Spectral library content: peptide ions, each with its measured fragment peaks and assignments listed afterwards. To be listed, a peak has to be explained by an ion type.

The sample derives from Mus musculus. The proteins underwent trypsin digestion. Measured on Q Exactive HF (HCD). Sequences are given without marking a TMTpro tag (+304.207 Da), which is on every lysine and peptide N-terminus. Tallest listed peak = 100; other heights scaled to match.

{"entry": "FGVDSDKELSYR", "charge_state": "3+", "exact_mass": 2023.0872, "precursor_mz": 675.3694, "productMz": [925.459,743.907,723.403,651.357,608.374,550.327,538.300,509.306,452.284,425.215,305.215,175.119,158.093,136.076,120.081,112.088,102.056], "h": [20,21,31,41,13,27,33,15,20,13,84,100,20,30,63,15,14], "label": ["b6","b8^2","b4","y8^2","b3","y6^2","y4","b2","b1","y3","intact tag","y1","y1-NH3","immonium Y","immonium F","immonium R-NH3","immonium E"]}
Conf.: 99%

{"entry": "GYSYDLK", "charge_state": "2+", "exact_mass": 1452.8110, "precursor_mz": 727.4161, "productMz": [1092.591,1003.507,975.512,929.530,890.424,842.497,775.397,757.387,747.403,679.433,612.333,594.323,584.338,564.406,525.300,497.306,451.321,362.236,305.215], "h": [5,21,5,12,100,8,13,4,11,21,22,2,5,57,22,14,63,25,28], "label": ["y6","b6","a6","y5","b5","y4","b4","b4-H2O","a4","y3","b3","b3-H2O","a3","y2","b2","a2","y1","b1","intact tag"]}
Conf.: 99%

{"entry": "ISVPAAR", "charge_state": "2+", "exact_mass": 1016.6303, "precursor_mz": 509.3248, "productMz": [772.493,744.497,604.403,600.349,586.391,583.322,576.407,513.316,505.333,496.290,487.321,418.299,414.247,397.220,390.304,305.215,300.167,257.162,246.157,240.135,229.130,175.119,169.098,158.093,141.103,112.088], "h": [12,2,58,32,18,3,13,14,42,7,11,25,61,90,12,13,12,15,6,22,20,100,29,19,12,10], "label": ["b5","a5","b3","y6","b3-H2O","y6-NH3","a3","y5","b2","y5-NH3","b2-H2O","b1","y4","y4-NH3","a1","intact tag","y3-NH3","y5^2","y2","int. PAA","y2-NH3","y1","int. PA","y1-NH3","int. PA-CO","immonium R-NH3"]}
Conf.: 98%